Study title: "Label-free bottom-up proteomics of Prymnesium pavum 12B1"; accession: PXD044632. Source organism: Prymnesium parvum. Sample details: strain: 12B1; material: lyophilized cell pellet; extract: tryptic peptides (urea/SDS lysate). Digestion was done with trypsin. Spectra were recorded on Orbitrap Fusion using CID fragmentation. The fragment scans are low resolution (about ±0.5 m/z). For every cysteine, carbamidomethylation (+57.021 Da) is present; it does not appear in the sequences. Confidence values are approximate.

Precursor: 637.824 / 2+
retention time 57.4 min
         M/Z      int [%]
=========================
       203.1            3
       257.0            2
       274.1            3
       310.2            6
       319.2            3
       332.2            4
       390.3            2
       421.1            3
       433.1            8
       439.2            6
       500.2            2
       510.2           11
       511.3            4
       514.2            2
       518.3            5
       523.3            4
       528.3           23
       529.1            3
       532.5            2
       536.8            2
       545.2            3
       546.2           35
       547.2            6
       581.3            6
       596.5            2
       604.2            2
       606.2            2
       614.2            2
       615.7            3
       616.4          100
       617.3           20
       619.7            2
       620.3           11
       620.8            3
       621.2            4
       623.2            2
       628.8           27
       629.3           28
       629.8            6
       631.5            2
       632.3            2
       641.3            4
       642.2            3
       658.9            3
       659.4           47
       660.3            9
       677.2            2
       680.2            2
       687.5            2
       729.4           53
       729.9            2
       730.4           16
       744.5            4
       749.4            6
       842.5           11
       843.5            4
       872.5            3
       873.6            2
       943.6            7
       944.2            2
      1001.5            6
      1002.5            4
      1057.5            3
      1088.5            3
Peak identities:
* 319.2 = y3
* 390.3 = y4
* 616.4 = y6
* 729.4 = y7
* 842.5 = y8
* 943.6 = y9
* 536.8 = y10 2+
* 203.1 = b2
* 332.2 = b3
* 433.1 = b4
* 546.2 = b5
* 659.4 = b6
* 1057.5 = b10
* 528.3 = b5-H2O
* 641.3 = b6-H2O
* 518.3 = a5
* 628.8 = parent-H2O 2+
* 547.2 = b5 M+1
* 617.3 = y6 M+1
* 660.3 = b6 M+1
* 843.5 = y8 M+1
Peptide call: SDETLLPEATAK
Match probability: 99%
Other contenders: none found
Intensity explained: 66%
Cleavages seen: 8 of 11
From protein: 5'-nucleotidase (AB1Y20_017435, A0AB34JMN9)
Protein's organism: Prymnesium parvum
Cleavage: one end was not made by the enzyme